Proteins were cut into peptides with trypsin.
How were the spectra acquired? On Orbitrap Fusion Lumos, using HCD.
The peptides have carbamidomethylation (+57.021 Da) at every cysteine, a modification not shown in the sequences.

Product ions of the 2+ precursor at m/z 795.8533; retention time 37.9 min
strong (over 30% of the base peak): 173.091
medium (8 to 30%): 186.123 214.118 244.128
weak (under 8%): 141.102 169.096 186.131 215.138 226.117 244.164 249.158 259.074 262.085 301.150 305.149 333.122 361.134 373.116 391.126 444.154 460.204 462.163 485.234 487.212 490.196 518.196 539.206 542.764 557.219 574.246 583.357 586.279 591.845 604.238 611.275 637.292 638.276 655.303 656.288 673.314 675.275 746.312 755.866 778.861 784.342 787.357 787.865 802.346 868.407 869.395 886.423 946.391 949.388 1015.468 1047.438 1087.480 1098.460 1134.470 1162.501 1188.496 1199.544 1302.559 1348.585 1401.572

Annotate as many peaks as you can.
173.091: y(2) +PG, 244.128: y(3) +A, 214.118: b(2) +NV, 301.150: b(3) +S, 574.246: b(6) +TGD, 673.314: b(7) +V, 787.357: b(8) +N, 886.423: b(9) +V, 1015.468: b(10) +E, 1162.501: b(11) +M(ox), 226.117: y(3)-H2O, 557.219: b(6)-NH3, 655.303: b(7)-H2O, 656.288: b(7)-NH3, 868.407: b(9)-H2O, 869.395: b(9)-NH3, 186.123: a(2), 141.102: internal AP-CO, 169.096: internal AP, 262.085: internal M(ox)N, 333.122: internal M(ox)NA, 361.134: internal STGD, 373.116: internal EM(ox)N-H2O, 391.126: internal EM(ox)N, 462.163: internal EM(ox)NA, 490.196: internal NVEM(ox)

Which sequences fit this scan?
  NVSTGDVNVEM(ox)NAAPG (99%)